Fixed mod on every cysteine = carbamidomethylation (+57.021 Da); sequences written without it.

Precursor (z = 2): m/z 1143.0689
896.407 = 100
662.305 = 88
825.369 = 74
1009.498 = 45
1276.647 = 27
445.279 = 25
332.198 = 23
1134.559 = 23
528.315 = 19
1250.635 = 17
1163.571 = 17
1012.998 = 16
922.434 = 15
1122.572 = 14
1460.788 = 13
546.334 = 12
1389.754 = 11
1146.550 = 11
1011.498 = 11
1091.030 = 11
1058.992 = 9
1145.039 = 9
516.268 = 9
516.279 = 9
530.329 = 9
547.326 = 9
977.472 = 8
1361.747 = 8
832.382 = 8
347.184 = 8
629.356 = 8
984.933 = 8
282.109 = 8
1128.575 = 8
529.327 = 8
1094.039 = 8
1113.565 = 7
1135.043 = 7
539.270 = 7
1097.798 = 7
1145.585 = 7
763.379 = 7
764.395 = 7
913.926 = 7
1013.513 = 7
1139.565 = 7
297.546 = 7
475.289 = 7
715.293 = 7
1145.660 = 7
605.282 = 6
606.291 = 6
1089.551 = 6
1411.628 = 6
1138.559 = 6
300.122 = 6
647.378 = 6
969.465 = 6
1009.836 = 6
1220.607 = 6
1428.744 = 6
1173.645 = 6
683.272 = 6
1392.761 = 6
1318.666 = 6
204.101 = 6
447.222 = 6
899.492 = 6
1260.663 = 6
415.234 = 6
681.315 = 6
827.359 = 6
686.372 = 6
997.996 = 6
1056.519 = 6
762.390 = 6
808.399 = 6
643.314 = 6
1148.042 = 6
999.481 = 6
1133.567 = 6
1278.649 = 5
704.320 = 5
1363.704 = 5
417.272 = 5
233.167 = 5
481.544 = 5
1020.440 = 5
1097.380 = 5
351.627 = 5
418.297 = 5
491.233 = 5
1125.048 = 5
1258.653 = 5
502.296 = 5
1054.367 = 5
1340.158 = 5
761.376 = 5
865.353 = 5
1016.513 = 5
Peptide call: FLAITTDCLQLLAYGNQESK (prob. 80%); FLAITTDCLQILAYGNQESK (prob. 20%)
Mass alone cannot separate the I and L versions.
What each peak is (best match):
  605.282 y5
  662.305 y6
  825.369 y7
  896.407 y8
  1009.498 y9
  1122.572 y10
  1250.635 y11
  1363.704 y12
  977.472 y17^2
  1012.998 y18^2
  332.198 b3
  445.279 b4
  546.334 b5
  647.378 b6
  762.390 b7
  922.434 b8
  1163.571 b10
  1276.647 b11
  1389.754 b12
  1460.788 b13
  528.315 b5-H2O
  629.356 b6-H2O
  1145.585 b10-H2O
  1146.550 b10-NH3
  1258.653 b11-H2O
  233.167 a2
  1361.747 a12
  1134.559 parent-NH3^2

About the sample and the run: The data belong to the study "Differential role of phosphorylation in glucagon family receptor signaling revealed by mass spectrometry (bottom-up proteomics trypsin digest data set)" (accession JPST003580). The material is from Homo sapiens. The study asks which C-terminal tail residues of glucagon-family class B1 GPCRs (GCGR, GIPR, GLP-1R) become phosphorylated after agonist stimulation. In this bottom-up dataset, HEK293-derived cells transiently expressing FLAG-tagged GCGR or GIPR were stimulated for 10 min with 1 µM native peptide agonist or DMSO vehicle. In a further GCGR experiment, cells were treated with a biotinylated agonist or antagonist and the receptor was enriched on streptavidin. Receptors were immunoprecipitated or enriched and digested with trypsin for phosphopeptide quantification. Conditions of this sample: strain: FreeStyle 293-F; material: cells; treatment: vehicle (DMSO); time: 10 min. The proteins had been digested by trypsin.